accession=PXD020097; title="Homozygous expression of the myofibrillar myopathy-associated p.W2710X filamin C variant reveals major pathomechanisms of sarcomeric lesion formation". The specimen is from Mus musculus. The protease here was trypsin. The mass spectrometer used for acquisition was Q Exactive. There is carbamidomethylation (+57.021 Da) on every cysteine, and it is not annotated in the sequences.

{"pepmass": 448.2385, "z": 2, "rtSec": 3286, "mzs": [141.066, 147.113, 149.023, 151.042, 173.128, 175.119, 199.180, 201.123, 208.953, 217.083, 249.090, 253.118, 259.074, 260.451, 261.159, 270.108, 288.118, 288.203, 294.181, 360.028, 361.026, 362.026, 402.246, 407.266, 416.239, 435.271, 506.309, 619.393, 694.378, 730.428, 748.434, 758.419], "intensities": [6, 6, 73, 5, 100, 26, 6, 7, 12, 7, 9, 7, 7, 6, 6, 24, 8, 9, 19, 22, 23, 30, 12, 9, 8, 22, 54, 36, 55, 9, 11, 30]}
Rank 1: M(ox)ELAFLR
Confidence: 99%
Calculated mass: 894.4633 Da
Share of listed intensity explained: 29%
Backbone bonds with an ion: 6 of 6
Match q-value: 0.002
Protein match: Myomesin-3 (Myom3, A2ABU4)
Location: 111-117
Protein's organism: Mus musculus
Fragment ions: 175.119: y1, 288.203: y2, 435.271: y3, 506.309: y4, 619.393: y5, 748.434: y6, 730.428: y6-H2O, 259.074: b2-H2O, 249.090: a2, 416.239: parent-CH4SO++